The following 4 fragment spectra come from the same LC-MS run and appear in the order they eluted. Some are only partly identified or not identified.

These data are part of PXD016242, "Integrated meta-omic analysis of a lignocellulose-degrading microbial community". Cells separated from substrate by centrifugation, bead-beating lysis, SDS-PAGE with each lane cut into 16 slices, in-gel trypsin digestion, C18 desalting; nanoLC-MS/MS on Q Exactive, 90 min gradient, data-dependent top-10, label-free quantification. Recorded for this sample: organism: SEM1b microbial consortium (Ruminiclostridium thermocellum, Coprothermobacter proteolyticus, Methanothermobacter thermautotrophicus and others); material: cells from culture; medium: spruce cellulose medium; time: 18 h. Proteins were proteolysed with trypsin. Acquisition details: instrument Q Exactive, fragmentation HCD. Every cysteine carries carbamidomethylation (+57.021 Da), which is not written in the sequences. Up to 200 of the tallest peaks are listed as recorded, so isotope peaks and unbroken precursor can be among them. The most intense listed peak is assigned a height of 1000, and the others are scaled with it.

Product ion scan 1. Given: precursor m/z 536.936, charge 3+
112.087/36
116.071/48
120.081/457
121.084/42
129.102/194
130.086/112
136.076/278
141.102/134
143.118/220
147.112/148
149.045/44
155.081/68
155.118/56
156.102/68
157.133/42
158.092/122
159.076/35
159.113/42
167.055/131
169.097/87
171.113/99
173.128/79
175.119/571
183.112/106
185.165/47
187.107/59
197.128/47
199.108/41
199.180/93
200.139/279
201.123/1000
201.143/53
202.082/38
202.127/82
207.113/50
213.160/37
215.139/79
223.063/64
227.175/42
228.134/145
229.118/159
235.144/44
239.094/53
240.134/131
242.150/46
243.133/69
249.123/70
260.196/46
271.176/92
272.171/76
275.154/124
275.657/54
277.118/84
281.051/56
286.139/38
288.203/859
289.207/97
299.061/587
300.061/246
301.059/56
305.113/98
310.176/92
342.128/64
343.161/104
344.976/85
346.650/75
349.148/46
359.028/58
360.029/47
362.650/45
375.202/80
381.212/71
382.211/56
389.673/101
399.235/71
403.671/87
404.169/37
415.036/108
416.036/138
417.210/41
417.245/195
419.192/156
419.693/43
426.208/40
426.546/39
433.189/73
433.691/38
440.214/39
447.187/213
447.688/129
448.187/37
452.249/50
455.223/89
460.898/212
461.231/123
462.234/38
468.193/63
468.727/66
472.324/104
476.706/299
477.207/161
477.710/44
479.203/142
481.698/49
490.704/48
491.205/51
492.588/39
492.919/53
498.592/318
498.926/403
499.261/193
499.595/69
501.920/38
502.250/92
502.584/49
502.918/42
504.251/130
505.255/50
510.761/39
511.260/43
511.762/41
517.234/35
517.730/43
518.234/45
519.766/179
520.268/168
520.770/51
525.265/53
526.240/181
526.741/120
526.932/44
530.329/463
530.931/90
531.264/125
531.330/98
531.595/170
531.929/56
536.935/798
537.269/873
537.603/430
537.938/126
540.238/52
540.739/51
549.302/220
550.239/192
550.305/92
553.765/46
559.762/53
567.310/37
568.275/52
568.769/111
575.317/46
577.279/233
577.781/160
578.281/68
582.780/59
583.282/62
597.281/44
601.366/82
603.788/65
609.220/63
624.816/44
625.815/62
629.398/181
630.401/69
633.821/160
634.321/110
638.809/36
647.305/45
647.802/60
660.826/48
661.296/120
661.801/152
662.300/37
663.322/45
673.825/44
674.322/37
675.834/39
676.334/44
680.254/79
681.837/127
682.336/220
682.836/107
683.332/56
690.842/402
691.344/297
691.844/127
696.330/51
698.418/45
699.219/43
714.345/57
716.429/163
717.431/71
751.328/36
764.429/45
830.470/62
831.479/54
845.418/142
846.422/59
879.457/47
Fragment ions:
ion	m/z
immonium R-NH3	112.087
y1-NH3	158.092
y1	175.119
a2	201.123
a2 13C	202.127
b2	229.118
y2-NH3	271.176
y2	288.203
y2 13C	289.207
b3	343.161
y3-H2O	399.235
y3	417.245
y12³⁺	460.898
y12³⁺ 13C	461.231
y13³⁺	498.592
y13³⁺ 13C	498.926
y13³⁺ 13C2	499.261
y13³⁺ 13C3	499.595
y4	530.329
precursor-H2O³⁺	530.931
precursor-NH3³⁺	531.264
y4 13C	531.330
precursor-NH3³⁺ 13C	531.595
precursor-NH3³⁺ 13C2	531.929
precursor³⁺	536.935
precursor³⁺ 13C	537.269
precursor³⁺ 13C2	537.603
precursor³⁺ 13C3	537.938
y10-H2O²⁺	568.275
y10-NH3²⁺	568.769
y10²⁺	577.279
y10²⁺ 13C	577.781
y10²⁺ 13C2	578.281
b5	609.220
y11-H2O²⁺	624.816
y5	629.398
y5 13C	630.401
y11²⁺	633.821
y11²⁺ 13C	634.321
b6	680.254
y12-H2O²⁺	681.837
y12²⁺	690.842
y12²⁺ 13C	691.344
y12²⁺ 13C2	691.844
y6-H2O	698.418
y6	716.429
y6 13C	717.431
y7	830.470
y7 13C	831.479
Peptide call: DINIDAVNSVIEIR and a calcium ion in place of two protons (+37.947 Da), position not fixed by the fragments, 90%
From protein: YvlB/LiaX N-terminal domain-containing protein (Cthe_2130, A3DHA6) | Residues: 303-316 | Neutral mass: 1607.786 Da

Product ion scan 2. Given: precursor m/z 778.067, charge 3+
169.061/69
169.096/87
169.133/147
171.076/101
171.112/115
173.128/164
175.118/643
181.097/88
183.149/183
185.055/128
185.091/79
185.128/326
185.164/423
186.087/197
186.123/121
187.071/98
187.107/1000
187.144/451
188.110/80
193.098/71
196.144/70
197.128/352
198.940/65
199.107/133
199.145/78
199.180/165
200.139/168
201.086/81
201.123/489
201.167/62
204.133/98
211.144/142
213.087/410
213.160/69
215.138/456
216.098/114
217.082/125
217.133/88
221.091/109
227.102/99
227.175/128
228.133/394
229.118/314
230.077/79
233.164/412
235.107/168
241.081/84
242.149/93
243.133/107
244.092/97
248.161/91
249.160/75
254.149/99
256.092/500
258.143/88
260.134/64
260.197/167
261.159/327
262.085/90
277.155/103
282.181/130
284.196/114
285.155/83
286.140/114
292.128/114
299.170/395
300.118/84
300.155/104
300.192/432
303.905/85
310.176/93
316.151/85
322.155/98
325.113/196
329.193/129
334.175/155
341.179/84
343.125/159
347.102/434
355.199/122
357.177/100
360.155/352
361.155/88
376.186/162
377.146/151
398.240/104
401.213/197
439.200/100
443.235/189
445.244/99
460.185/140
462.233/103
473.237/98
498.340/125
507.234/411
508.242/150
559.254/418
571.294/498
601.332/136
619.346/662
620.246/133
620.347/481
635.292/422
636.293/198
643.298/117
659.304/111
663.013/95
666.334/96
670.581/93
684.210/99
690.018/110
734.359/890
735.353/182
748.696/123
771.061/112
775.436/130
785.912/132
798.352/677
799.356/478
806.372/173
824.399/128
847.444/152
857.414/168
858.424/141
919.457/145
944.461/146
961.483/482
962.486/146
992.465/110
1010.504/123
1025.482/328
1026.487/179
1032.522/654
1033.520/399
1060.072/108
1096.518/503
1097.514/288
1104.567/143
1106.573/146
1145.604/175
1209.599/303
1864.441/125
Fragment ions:
ion	m/z
b2-H2O	169.096
y1	175.118
b2	187.107
b2 13C	188.110
b3-H2O	282.181
NIG internal	285.155
IAN internal	299.170
b3	300.192
y2	322.155
y3-CH4SO	329.193
IGY internal	334.175
IFD internal	376.186
FDN internal	377.146
y4-CH4SO	443.235
ANLY internal	462.233
y4	507.234
y4 13C	508.242
y5-CH4SO	571.294
y5	635.292
y5 13C	636.293
b6-NH3	659.304
y6-CH4SO	734.359
y6	798.352
y6 13C	799.356
y7-CH4SO	847.444
y8-CH4SO	961.483
y8-CH4SO 13C	962.486
b9-NH3	992.465
y8	1025.482
y8 13C	1026.487
y9-CH4SO	1032.522
y9-CH4SO 13C	1033.520
y9	1096.518
y9 13C	1097.514
b10-H2O	1104.567
y10-CH4SO	1145.604
y10	1209.599
Peptide call: SVIFDNIGYLIANLYQNAM(ox)R with an M+1 precursor, 90%
Chemical formula: C105H163N27O31S | Bond coverage: 10 of 19 | From protein: CRISPR-associated protein, TIGR02710 family (Cthe_3217, A3DKD3) | Residues: 249-268 | Neutral mass: 2331.179 Da (M+1 peak)

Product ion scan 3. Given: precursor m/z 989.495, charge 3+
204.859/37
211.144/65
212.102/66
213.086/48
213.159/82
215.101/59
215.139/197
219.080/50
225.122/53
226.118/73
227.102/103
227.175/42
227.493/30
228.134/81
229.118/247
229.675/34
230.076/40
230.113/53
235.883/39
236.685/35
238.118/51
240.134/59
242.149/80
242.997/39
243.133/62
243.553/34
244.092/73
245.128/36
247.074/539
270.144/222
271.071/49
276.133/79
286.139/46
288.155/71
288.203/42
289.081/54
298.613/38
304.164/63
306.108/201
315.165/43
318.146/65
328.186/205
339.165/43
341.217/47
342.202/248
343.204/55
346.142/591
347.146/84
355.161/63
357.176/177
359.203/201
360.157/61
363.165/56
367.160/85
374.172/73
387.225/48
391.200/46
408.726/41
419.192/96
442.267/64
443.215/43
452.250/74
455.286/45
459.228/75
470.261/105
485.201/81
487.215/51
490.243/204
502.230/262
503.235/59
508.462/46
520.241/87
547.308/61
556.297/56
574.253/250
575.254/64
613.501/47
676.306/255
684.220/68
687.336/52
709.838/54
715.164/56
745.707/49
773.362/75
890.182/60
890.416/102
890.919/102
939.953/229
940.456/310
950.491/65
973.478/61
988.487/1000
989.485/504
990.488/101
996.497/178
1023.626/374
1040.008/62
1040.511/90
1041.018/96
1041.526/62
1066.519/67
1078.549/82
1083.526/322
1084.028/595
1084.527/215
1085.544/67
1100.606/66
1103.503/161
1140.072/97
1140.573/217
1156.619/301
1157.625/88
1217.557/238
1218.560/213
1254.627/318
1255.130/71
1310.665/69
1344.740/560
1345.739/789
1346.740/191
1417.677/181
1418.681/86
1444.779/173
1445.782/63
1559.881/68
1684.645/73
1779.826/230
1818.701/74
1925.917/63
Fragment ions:
ion	m/z
a2	219.080
b2	247.074
LSS-H2O internal	270.144
LSS internal	288.155
TVN internal	315.165
a3	318.146
DVL internal	328.186
LDL internal	342.202
LDL internal 13C	343.204
b3	346.142
b3 13C	347.146
y3	359.203
SFQ internal	363.165
SSLV internal	387.225
DVLD internal	443.215
LDLL internal	455.286
b4	459.228
y4	490.243
b5	574.253
b5 13C	575.254
y6	676.306
b6	687.336
y14²⁺	773.362
y16²⁺	890.416
y16²⁺ 13C	890.919
y17²⁺	939.953
y17²⁺ 13C	940.456
y18²⁺	996.497
y19²⁺	1040.008
y19²⁺ 13C	1040.511
y19²⁺ 13C2	1041.018
y19²⁺ 13C3	1041.526
y20²⁺	1083.526
y20²⁺ 13C	1084.028
y20²⁺ 13C2	1084.527
y10	1103.503
y21²⁺	1140.072
y21²⁺ 13C	1140.573
y11	1217.557
y11 13C	1218.560
y24²⁺	1310.665
y13	1417.677
y13 13C	1418.681
y16	1779.826
Peptide call: MDVLDLLSSLVSFQTVNDPSKGEMPSR with an M+1 precursor, 99%
Chemical formula: C127H209N33O44S2 | Bond coverage: 17 of 26 | From protein: Succinyl-diaminopimelate desuccinylase (COPRO5265_1515, B5Y693) | Residues: 1-27 | Neutral mass: 2965.463 Da (M+1 peak)

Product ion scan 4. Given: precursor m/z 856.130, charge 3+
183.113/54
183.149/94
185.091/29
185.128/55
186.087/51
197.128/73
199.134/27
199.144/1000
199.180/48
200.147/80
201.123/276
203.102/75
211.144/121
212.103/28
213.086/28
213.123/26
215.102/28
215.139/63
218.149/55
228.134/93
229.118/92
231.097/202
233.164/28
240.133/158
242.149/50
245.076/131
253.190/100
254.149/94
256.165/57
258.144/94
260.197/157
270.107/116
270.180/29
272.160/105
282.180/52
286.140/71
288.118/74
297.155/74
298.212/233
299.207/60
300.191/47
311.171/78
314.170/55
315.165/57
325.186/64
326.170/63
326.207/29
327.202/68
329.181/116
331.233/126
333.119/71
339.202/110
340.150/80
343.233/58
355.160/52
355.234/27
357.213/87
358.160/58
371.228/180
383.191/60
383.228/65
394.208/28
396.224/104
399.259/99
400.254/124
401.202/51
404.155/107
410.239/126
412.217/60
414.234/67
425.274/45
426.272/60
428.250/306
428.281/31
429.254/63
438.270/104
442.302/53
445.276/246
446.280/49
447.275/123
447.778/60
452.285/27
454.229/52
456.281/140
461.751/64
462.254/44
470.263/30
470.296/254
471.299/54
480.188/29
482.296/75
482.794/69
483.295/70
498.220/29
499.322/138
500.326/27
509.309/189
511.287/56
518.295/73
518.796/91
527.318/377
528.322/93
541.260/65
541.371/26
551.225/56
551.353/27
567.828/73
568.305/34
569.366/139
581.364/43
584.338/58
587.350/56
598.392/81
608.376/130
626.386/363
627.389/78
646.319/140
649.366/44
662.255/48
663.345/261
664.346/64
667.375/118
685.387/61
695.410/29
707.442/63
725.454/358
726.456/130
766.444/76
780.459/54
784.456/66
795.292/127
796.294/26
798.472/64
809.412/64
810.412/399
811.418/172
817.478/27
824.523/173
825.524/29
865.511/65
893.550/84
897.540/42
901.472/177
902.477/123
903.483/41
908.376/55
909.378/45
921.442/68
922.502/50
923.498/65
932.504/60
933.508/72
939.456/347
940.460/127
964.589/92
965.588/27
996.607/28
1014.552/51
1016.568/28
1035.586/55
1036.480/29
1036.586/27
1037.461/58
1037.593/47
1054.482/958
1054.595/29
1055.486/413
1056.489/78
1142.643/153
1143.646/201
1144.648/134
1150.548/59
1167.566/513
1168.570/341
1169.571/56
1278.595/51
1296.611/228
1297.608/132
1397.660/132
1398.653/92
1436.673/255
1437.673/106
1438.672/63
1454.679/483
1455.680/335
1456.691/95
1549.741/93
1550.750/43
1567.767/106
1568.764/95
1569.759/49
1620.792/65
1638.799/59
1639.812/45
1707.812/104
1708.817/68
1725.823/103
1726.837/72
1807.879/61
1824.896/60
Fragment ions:
ion	m/z
y2-NH3	201.123
y2	218.149
b2	242.149
y3	331.233
y4-NH3	428.250
y4-NH3 13C	429.254
y4	445.276
y4 13C	446.280
y6	587.350
b7	809.412
b7 13C	810.412
b7 13C2	811.418
y9	901.472
y9 13C	902.477
y9 13C2	903.483
b8	922.502
b8 13C	923.498
y10	1014.552
b9	1035.586
b9 13C	1036.586
b9 13C2	1037.593
Peptide call: QLNPQEVLLVVDAMLGQEAANIAK with an M+2 precursor, 40%; Q(deam)LNPQEVLLVVDAMLGQEAANIAK with an M+1 precursor, 5%; QLN(deam)PQEVLLVVDAMLGQEAANIAK with an M+1 precursor, 5%
The extra dalton could be deamidation or an isotope peak.
Neutral mass: 2565.368 Da (M+2 peak)